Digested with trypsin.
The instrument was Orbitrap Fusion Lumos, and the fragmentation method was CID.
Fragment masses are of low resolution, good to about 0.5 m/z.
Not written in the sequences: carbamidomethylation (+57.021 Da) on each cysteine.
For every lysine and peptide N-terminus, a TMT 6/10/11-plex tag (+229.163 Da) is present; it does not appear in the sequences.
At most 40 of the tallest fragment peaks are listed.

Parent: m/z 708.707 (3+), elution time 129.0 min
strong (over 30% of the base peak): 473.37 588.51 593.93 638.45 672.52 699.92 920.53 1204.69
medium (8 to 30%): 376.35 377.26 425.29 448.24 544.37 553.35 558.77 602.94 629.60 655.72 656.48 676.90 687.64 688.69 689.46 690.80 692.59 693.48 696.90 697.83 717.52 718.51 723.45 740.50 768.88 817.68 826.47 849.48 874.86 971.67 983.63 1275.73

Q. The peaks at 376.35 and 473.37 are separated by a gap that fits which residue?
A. The gap equals 97.02 and corresponds to proline (P), which has a residue mass of 97.05.

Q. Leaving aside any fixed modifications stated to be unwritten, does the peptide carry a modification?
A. Nope.

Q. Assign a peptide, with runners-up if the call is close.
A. TPLDFSNTVACTDPK
Match probability: 99%

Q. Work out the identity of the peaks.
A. 376.35 [y1] | 425.29 [y5++] | 473.37 [y2] | 544.37 [b8-H2O++] | 553.35 [b8++] | 588.51 [y3] | 593.93 [b9-H2O++] | 602.94 [b9++] | 629.60 [b10-H2O++] | 638.45 [b10++ or b4-H2O] | 689.46 [y4] | 768.88 [b12++] | 817.68 [b13-H2O++] | 826.47 [b13++] | 849.48 [y5] | 874.86 [b14++] | 920.53 [y6] | 1204.69 [b9] | 1275.73 [b10]